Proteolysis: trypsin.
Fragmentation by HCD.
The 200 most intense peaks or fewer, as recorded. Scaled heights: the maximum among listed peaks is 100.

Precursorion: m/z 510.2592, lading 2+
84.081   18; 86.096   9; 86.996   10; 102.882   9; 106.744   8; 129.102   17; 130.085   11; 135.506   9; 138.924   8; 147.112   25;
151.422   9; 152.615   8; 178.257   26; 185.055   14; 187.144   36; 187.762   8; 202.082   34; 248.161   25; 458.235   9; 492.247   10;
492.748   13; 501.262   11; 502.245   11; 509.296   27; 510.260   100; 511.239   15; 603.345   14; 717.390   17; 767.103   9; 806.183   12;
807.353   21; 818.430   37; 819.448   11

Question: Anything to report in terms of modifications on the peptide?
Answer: Modifications to report: none.

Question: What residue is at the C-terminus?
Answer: Lysine, written K.

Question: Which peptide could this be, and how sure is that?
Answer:
#1 SNTNNLQTK	99%

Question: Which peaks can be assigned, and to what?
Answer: 84.081 is K-NH3 immonium | 86.096 is L/I immonium | 129.102 is y1-H2O | 130.085 is y1-NH3 | 147.112 is y1 | 185.055 is b2-NH3 | 202.082 is b2 | 248.161 is y2 | 458.235 is y8-NH3^2 | 510.260 is precursor^2 | 603.345 is y5 | 717.390 is y6 | 818.430 is y7

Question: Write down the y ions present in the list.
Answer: y1, y2, y5, y6 and y7.

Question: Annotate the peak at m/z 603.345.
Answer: For m/z 603.345, the assignment is y5: the last 5 residues (NLQTK), charge 1+.

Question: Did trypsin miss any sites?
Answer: None.

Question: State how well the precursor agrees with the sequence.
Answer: The error is -0.5 ppm, given a calculated m/z of 510.2594.